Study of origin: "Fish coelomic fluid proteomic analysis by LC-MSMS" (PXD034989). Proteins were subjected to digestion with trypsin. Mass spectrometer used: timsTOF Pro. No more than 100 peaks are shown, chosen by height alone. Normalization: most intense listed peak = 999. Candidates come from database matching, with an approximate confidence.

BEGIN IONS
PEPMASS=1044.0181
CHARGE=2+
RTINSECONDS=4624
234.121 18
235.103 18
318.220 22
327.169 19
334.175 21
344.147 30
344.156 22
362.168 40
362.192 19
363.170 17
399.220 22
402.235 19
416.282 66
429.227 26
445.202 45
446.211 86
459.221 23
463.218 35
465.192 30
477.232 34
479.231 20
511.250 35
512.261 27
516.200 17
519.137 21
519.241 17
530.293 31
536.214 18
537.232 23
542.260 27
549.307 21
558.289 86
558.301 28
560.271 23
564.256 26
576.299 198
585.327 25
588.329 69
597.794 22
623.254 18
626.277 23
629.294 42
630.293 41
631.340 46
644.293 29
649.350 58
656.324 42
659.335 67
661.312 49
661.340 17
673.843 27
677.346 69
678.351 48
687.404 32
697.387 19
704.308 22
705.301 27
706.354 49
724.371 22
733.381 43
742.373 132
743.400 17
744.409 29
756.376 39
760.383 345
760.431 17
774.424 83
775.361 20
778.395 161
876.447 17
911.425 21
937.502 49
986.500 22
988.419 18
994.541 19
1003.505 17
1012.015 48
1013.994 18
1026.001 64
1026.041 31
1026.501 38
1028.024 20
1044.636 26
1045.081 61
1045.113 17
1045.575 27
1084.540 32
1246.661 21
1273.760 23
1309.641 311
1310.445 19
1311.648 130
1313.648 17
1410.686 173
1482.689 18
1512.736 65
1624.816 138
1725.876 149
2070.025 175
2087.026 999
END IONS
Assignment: FDVTLTTPQM[Oxidation]YSVGDVGLK - 99%
PTMs: oxidation on M10 | Theoretical neutral mass: 2086.0293 Da | Matched intensity: 61% | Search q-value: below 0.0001 | Measured neutral mass: 2086.022 Da | Order not fixed by the main ion series: F1-V3, P8-Q9, G14-D15, V16-K19
Interpreted peaks:
235.103: a2
334.175: a3
344.156: b3-18
362.168: b3
363.170: b3 M+1
416.282: y4
445.202: b4-18
463.218: b4
536.214: PQM[Oxidation]Y internal
558.289: b5-18
576.299: b5
588.329: y6
597.794: y11-18^2
649.350: a6
659.335: b6-18
677.346: b6
678.351: b6 M+1
687.404: y7
724.371: y14-64^2
756.376: y14^2
760.383: b7-18
774.424: y8
778.395: b7
937.502: y9
986.500: b9-17
1003.505: b9
1012.015: prec-64^2
1084.540: y10
1309.641: y12
1410.686: y13
1482.689: b13-17
1624.816: y15
1725.876: y16
2087.026: prec